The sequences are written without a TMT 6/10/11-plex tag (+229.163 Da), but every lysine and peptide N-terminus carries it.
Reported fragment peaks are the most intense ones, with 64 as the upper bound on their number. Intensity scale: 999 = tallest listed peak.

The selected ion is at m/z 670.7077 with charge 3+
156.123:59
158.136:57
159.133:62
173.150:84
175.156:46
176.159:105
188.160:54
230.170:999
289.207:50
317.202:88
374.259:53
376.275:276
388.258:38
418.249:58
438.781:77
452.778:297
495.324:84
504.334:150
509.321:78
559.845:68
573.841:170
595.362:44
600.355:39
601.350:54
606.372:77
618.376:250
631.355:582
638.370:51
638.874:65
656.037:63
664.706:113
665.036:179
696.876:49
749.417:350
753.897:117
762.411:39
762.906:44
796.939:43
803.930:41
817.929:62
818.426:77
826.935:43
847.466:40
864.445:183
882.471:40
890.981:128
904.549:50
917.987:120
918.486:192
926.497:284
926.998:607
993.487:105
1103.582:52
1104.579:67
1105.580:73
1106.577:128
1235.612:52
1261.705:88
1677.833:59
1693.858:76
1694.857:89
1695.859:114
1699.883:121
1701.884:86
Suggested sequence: STKELEDMNQK
Reliability: 99%
Formula: C77[13C]12H151N18[15N]3O28S
Intensity explained: 58%
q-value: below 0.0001
Explained peaks:
| m/z | ion |
|---|---|
| 376.275 | y1 |
| 504.334 | y2 |
| 618.376 | y3 |
| 749.417 | y4 |
| 864.445 | y5 |
| 993.487 | y6 |
| 1106.577 | y7 |
| 1235.612 | y8 |
| 796.939 | y9^2 |
| 847.466 | y10^2 |
| 317.202 | b1 |
| 418.249 | b2 |
| 388.258 | b3^2 |
| 904.549 | b4 |
| 452.778 | b4^2 |
| 509.321 | b5^2 |
| 573.841 | b6^2 |
| 1261.705 | b7 |
| 631.355 | b7^2 |
| 696.876 | b8^2 |
| 753.897 | b9^2 |
| 817.929 | b10^2 |
| 601.350 | y3-NH3 |
| 289.207 | a1 |
| 664.706 | precursor-H2O^3 |
| 665.036 | precursor-NH3^3 |
| 230.170 | intact tag |
| 818.426 | b10^2+i |

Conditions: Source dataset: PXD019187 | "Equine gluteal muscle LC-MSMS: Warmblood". Sample from Equus caballus. The sample: strain: Warmblood; material: gluteus medius muscle; mixed groups: myofibrillar myopathy and control horses in one TMT10 set; extract: RIPA buffer protein extract, tryptic peptides. Protease: trypsin. The instrument used was Q Exactive HF.